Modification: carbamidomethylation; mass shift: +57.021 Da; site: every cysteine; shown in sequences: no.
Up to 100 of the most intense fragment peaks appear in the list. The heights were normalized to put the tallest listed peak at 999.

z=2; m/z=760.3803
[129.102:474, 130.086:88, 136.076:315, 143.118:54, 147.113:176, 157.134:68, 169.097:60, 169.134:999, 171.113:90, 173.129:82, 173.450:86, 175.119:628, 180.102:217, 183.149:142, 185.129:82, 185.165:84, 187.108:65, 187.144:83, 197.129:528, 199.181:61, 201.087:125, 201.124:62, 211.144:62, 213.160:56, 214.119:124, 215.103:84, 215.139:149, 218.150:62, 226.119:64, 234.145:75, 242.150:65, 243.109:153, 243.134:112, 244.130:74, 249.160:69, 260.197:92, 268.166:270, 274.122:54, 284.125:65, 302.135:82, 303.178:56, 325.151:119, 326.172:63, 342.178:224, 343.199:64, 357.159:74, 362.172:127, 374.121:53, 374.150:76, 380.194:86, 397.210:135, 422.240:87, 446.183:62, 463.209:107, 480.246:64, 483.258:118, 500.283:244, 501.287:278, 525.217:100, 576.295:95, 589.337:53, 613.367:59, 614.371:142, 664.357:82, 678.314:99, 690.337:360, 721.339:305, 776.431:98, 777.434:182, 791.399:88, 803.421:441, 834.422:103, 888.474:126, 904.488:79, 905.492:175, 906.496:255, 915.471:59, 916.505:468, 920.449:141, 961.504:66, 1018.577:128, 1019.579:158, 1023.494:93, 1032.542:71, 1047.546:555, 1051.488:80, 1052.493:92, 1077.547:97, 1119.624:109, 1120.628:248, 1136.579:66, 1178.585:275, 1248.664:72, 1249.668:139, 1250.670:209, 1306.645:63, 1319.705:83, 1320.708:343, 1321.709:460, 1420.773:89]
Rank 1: VNQMMLINLCGAR
P(correct): 0.99
Mods: only the fixed ones; Calculated monoisotopic mass: 1518.7469 Da; Intensity explained: 24%; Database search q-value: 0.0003
Marked peaks: y1 (175.119), y3 (303.178), y4 (463.209), y5 (576.295), y6 (690.337), y7 (803.421), y8 (916.505), y9 (1047.546), y10 (1178.585), y11 (1306.645), b2 (214.119), b3 (342.178), y4-17 (446.183), b3-17 (325.151), int NQM (374.150)

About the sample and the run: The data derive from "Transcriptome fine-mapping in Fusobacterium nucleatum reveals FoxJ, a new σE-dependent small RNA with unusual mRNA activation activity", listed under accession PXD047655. Sample origin: Fusobacterium nucleatum subsp. nucleatum ATCC 23726. Sample conditions: strain: ATCC 23726; material: cells; genome: NZ_CP028109.1. Proteolysis was carried out with trypsin. These are HCD spectra acquired on Orbitrap Fusion.